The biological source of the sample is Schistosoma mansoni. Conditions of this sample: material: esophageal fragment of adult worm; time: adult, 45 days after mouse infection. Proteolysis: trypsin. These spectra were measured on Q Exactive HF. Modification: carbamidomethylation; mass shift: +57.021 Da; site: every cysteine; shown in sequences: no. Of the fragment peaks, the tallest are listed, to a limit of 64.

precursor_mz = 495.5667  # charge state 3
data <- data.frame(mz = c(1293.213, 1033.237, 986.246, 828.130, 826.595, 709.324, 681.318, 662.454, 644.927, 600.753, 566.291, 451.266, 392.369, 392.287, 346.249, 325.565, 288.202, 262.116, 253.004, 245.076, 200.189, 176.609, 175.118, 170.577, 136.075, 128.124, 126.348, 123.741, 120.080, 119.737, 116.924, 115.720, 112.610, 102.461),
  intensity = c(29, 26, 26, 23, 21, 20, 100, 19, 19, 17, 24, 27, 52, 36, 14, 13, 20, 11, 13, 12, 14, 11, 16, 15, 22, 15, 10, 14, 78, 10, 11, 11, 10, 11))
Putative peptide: ADLDEFIDDYLR (very likely, 90%)
Molecular formula: C66H97N15O24 | Error: -3.2 ppm | Backbone bonds with an ion: 5 of 11 | Protein match: Innexin (inx, G4V7R3) | Position in protein: 386-397
Peaks accounted for: 175.12 y1 | 288.20 y2 | 451.27 y3 | 566.29 y4 | 681.32 y5 | 120.08 imm F | 136.08 imm Y